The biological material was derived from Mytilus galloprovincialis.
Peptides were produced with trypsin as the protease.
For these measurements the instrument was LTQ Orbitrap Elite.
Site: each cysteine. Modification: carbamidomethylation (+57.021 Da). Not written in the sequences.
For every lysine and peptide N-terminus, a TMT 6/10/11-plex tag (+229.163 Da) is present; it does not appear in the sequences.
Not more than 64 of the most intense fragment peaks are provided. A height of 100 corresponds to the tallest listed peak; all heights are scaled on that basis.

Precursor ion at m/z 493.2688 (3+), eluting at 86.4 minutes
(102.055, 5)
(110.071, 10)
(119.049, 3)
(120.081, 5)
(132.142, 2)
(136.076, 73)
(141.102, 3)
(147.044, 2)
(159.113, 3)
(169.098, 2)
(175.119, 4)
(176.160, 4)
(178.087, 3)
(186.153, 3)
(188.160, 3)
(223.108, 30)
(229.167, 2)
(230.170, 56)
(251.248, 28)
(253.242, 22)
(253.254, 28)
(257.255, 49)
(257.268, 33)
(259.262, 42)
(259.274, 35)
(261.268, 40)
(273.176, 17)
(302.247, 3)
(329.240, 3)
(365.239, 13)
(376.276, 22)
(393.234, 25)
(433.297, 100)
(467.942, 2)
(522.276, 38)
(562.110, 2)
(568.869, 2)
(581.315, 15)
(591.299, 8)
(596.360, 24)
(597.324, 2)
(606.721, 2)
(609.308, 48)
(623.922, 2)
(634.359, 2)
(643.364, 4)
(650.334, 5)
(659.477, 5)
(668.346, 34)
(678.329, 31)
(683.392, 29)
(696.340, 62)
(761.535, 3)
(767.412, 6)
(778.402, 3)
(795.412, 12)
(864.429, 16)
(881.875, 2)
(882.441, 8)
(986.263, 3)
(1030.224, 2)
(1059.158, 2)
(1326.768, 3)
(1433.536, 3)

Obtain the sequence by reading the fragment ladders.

Given a precursor m/z of 493.2688 and a charge of 3+, the neutral mass equals 1476.785 Da.

y ladder, starting at 19.018 for water plus a proton, read from the C-terminus:
y1 376.276: +357.258 = K(+229.16)
y2 433.297: +57.021 = G
y3 596.360: +163.063 = Y
y4 683.392: +87.032 = S
What is left from the last y ion to MH+: 794.40 = a gap, not read here

The b series goes from the N-terminus, and its starting value is a proton (1.007):
b1 393.234: +392.227 = Y with the terminal +229.16
b2 522.276: +129.042 = E
b3 609.308: +87.032 = S
b4 696.340: +87.032 = S
b5 795.412: +99.072 = V
b6 882.441: +87.029 = S
MH+ less water exceeds the last b ion by 577.34, corresponding to a gap, not read here

Peptide: YESSVSYGK | calculated mass: 1476.787 Da.

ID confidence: 0.99
Matched peaks: y2 (433.297), immonium Y (136.076), b4 (696.340), tag ion (230.170), b3 (609.308), b2 (522.276), a4 (668.346), b4-H2O (678.329), y4 (683.392), b1 (393.234), y3 (596.360), y1 (376.276), b6-H2O (864.429), a3 (581.315), a1 (365.239), b5 (795.412), b3-H2O (591.299), b6 (882.441), a5 (767.412), immonium E (102.055)